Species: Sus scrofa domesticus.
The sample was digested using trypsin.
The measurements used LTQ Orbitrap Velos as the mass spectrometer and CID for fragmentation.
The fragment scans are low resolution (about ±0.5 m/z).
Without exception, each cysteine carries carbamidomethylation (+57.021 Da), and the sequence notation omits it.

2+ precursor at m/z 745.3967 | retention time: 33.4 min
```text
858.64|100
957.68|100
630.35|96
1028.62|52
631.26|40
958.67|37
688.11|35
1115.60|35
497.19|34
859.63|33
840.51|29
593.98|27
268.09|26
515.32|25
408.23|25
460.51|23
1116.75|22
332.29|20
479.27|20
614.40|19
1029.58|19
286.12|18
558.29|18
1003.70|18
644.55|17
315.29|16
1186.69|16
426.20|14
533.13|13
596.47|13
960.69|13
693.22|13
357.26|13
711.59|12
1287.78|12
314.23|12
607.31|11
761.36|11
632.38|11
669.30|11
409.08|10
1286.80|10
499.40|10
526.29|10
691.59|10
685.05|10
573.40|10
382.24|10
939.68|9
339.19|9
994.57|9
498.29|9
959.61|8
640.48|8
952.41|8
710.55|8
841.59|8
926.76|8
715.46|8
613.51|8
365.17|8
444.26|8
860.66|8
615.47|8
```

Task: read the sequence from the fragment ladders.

Precursor at m/z 745.3967 and 2+, hence neutral mass 1488.779 Da.

Stepping through the y ions from the C-terminus, beginning from water plus a proton (19.018):
y(n) 332.29: +313.27 = an unassigned stretch
y(n) 460.51: +128.22 = K/Q
y(n) 573.40: +112.89 = L/I
y(n) 630.35: +56.95 = G
y(n) 858.64: +228.29 = possibly D + L/I, or E + V, or M + P, or N + N
y(n) 957.68: +99.04 = V
y(n) 1028.62: +70.94 = A
y(n) 1115.60: +86.98 = S
y(n) 1186.69: +71.09 = A
y(n) 1287.78: +101.09 = T
The gap from the last y ion to the whole peptide (MH+) is 202.01, which corresponds to possibly A + M, or D + S, or T + T

b series | from N-terminus | start H+ (1.007):
b(n) 533.13: +532.12 = an unassigned stretch
b(n) 761.36: +228.23 = possibly D + L/I, or E + V, or M + P, or N + N
b(n) 1286.80: +525.44 = an unassigned stretch
Remaining mass between the last b ion and MH+ - H2O: 184.98 = possibly A + N, or G + K/Q

From b 761.36, y 858.64 and the neutral mass: 129.21 = E
From b 761.36, y 630.35 and the neutral mass: 99.08 = V
From b 1286.80, y 332.29 and the neutral mass: 128.30 = K/Q

What the steps support is {202.01}TASAVEVGL(K/Q)(K/Q){184.98}; they leave the rest open. Mass does not tell L from I, so L stands for either.

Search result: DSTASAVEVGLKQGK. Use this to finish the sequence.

202.01: DS, 202.059 by calculation
184.98: GK, 185.116 by calculation
Its calculated mass is 1488.778 Da, and the precursor gives 1488.779.

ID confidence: near certain
Assignments: [(858.64, "y8"), (957.68, "y9"), (630.35, "y6"), (1028.62, "y10"), (631.26, "y6 M+1"), (958.67, "y9 M+1"), (688.11, "y14++"), (1115.60, "y11"), (859.63, "y8 M+1"), (593.98, "y12++"), (515.32, "b6-H2O"), (460.51, "y4"), (1116.75, "y11 M+1"), (332.29, "y3"), (614.40, "b7-H2O"), (1029.58, "y10 M+1"), (286.12, "b3-H2O"), (315.29, "y3-NH3"), (1186.69, "y12"), (533.13, "b6"), (357.26, "b4-H2O"), (1287.78, "y13"), (314.23, "y3-H2O"), (761.36, "b8"), (1286.80, "b13"), (573.40, "y5"), (939.68, "y9-H2O"), (613.51, "y6-NH3"), (365.17, "y7++"), (444.26, "b5-H2O"), (615.47, "b7-H2O M+1")]